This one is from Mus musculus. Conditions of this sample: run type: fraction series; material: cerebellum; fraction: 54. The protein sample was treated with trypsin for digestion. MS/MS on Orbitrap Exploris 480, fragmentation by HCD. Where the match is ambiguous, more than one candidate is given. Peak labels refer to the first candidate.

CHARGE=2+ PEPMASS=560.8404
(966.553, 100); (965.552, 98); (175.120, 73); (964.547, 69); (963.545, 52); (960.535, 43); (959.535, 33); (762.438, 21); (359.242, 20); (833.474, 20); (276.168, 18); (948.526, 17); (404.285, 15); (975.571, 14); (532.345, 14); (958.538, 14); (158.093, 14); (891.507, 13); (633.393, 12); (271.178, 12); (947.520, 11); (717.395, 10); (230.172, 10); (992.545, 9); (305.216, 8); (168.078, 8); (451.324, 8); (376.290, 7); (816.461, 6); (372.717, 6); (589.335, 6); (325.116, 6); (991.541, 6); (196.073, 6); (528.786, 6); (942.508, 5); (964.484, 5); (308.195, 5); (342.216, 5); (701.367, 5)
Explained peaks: 175.120 y1 | 359.242 y3 | 589.335 y5 | 717.395 y6 | 404.285 b1 | 532.345 b2 | 633.393 b3 | 762.438 b4 | 833.474 b5 | 158.093 y1-NH3 | 271.178 y2-NH3 | 342.216 y3-NH3 | 376.290 a1 | 305.216 tag ion
Rank 1: [+304.2071]-VQTEALR (0.99)
Calculated monoisotopic mass: 1119.6573 Da
Explained intensity: 29%
Bonds covered: 6 of 6
Order taken from the database: none